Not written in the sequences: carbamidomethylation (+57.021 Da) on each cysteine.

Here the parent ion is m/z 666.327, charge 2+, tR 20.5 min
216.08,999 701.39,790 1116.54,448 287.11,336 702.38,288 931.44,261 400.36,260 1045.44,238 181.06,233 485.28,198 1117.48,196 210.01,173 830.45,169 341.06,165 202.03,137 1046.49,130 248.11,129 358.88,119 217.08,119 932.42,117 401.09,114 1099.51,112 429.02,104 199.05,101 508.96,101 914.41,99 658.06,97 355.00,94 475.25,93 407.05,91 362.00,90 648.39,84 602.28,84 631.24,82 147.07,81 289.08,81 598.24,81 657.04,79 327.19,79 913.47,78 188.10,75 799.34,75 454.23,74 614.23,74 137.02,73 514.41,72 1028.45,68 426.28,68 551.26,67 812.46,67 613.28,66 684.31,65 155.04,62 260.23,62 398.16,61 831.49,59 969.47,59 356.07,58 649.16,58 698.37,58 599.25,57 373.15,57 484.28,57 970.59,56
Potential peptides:
- SQANTEPENITK (confidence 99%)
Modified residues: none
Elemental formula: C54H90N16O23
Monoisotopic mass: 1330.6365 Da
Matched intensity: 64%
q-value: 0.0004
Protein match: Sister chromatid cohesion protein 1 (MCD1, Q12158)
Location: 510-521
Protein's organism: Saccharomyces cerevisiae
Measured neutral mass: 1330.639 Da
Ions assigned: {"216.08": "b2", "701.39": "y6", "1116.54": "y10", "287.11": "b3", "702.38": "y6 iso1", "931.44": "y8", "1045.44": "y9", "485.28": "b5-NH3", "1117.48": "y10 iso1", "830.45": "y7", "1046.49": "y9 iso1", "248.11": "y2", "932.42": "y8 iso1", "401.09": "b4", "1099.51": "y10-NH3", "199.05": "b2-NH3", "914.41": "y8-NH3", "475.25": "y4", "631.24": "b6", "147.07": "y1", "913.47": "y8-H2O", "188.10": "a2", "614.23": "b6-NH3", "1028.45": "y9-NH3", "812.46": "y7-H2O", "613.28": "b6-H2O", "684.31": "y6-NH3", "831.49": "y7 iso1", "373.15": "a4", "484.28": "b5-H2O"}

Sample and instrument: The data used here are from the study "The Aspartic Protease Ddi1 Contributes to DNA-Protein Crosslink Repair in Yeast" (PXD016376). The sample comes from Saccharomyces cerevisiae. Conditions of this sample: material: chromatin fraction. The protein sample was treated with trypsin for digestion. Mass spectrometer Orbitrap Fusion, fragmentation HCD. Low-resolution MS/MS; allow 0.5 m/z on fragment masses.